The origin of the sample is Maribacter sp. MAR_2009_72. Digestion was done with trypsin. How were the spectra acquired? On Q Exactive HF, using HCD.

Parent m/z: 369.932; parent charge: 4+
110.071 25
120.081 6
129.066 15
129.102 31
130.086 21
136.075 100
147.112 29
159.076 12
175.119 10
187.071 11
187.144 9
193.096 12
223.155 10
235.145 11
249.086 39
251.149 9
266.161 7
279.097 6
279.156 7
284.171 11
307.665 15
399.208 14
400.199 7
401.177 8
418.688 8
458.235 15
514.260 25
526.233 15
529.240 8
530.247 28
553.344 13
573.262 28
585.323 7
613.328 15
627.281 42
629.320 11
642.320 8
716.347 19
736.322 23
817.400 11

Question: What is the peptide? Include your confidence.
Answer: GADRELVYDSSHK 99%

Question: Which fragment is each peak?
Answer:
* 136.08 = Imm-Y
* 129.10 = y1-H2O
* 147.11 = y1
* 573.26 = y5
* 514.26 = int. DREL
* 110.07 = Imm-H
* 736.32 = y6
* 130.09 = y1-NH3
* 129.07 = b2
* 458.24 = y4
* 159.08 = int. AD-CO
* 284.17 = y2
* 187.07 = int. AD
* 642.32 = b6
* 529.24 = b5
* 401.18 = int. DRE
* 266.16 = y2-H2O
* 279.10 = int. YD

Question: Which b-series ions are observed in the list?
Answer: b2, b5 and b6.